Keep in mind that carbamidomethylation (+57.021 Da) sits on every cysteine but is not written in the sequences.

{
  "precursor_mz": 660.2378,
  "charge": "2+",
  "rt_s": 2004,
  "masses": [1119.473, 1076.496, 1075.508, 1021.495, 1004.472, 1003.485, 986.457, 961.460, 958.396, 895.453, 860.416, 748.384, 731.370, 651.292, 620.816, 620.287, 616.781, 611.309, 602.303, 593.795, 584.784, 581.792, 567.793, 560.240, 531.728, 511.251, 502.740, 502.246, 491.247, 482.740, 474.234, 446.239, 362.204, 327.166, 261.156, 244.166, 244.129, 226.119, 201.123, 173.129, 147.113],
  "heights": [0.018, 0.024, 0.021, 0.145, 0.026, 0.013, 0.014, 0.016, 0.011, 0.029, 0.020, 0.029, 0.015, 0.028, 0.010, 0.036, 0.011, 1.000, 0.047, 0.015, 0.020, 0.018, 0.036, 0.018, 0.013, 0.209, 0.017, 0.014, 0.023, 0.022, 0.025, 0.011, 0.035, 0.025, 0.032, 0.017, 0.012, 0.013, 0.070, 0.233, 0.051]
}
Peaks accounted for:
y1 +K 147.11
y2 +P 244.17
y4-H2O 446.24
Peptide candidates: {"[+42.0106]-GDSEDET[+79.9663]GYPK": 0.45, "[+42.0106]-GDS[+79.9663]EDETGYPK": 0.10}
Too few site-determining ions to place the modification firmly.

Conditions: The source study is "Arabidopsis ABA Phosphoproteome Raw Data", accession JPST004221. The analysed material came from Arabidopsis thaliana. Sample conditions: strain: Col-0; genotype: wild type; material: shoot; treatment: abscisic acid (ABA); dose: 50 µM; time: 90 min; extract: phosphopeptide enrichment (HAMMOC). The digesting enzyme was trypsin. Peptides were fragmented with HCD and the spectra were recorded on Q Exactive.